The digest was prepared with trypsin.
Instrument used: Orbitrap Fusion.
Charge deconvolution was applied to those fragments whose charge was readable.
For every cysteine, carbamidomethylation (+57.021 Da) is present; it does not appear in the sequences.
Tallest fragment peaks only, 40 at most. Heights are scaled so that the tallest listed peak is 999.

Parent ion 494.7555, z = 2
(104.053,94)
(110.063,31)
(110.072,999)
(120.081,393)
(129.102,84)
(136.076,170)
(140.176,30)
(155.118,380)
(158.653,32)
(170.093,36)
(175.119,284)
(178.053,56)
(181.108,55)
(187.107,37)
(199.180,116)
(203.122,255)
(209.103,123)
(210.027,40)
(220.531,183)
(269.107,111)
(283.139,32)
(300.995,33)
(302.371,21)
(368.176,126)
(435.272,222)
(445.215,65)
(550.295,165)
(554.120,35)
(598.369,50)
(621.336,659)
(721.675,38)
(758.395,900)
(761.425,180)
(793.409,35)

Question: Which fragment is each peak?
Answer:
* 104.05 = M immonium
* 110.07 = H immonium
* 120.08 = F immonium
* 175.12 = y1
* 181.11 = int. HA-CO
* 203.12 = a2
* 209.10 = int. HA
* 269.11 = int. MH
* 368.18 = b3
* 435.27 = y3
* 550.30 = y4
* 621.34 = y5
* 758.40 = y6

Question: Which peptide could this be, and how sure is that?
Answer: VMHADFLR
Reliability: 0.99
Close rivals: none close

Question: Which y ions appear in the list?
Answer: y1, y3, y4, y5 and y6.

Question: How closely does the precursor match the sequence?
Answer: The computed m/z is 494.7553; the error is therefore +0.4 ppm.